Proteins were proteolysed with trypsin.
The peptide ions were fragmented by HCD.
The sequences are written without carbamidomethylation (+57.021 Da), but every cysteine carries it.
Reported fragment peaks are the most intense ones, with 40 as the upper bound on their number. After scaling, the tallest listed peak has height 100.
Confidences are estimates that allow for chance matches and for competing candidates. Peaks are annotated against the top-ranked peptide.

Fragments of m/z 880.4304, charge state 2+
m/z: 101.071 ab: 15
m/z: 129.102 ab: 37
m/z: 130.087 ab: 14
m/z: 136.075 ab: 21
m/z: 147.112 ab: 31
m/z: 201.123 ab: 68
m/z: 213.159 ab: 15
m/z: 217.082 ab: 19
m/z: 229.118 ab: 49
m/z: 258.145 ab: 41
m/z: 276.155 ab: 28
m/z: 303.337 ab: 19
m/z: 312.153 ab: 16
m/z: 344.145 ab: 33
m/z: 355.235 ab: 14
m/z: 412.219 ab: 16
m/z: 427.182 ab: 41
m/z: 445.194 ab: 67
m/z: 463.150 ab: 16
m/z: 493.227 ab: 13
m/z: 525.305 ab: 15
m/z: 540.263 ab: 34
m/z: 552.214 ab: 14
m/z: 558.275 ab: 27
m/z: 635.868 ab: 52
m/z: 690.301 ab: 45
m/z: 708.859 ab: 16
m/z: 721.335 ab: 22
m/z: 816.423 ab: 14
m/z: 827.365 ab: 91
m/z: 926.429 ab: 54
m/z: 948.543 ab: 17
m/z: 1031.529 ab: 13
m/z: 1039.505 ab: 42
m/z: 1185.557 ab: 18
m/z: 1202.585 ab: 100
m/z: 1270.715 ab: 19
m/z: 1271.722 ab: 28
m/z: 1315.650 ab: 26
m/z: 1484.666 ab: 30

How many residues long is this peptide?
15 residues long.

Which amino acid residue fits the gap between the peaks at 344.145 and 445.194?
The residue matching the gap of 101.049 is threonine (T), residue mass 101.048.

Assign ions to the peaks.
147.112 y1
276.155 y2
690.301 y6
827.365 y7
926.429 y8
1039.505 y9
1202.585 y10
1315.650 y11
708.859 y12^2
229.118 b2
344.145 b3
445.194 b4
558.275 b5
721.335 b6
129.102 y1-H2O
130.087 y1-NH3
258.145 y2-H2O
1185.557 y10-NH3
427.182 b4-H2O
540.263 b5-H2O
816.423 b7-H2O
201.123 a2
213.159 int(LV)
217.082 int(DT)
493.227 int(DTLY)
136.075 imm(Y)

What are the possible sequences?
DLDTLYLVHNNADEK
Reliability: confident, 99%

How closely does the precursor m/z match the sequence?
Since the calculated m/z is 880.4285, the error works out to +2.2 ppm.

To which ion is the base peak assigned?
m/z 1202.585, ion y10, the last 10 residues (YLVHNNADEK), charge 1+.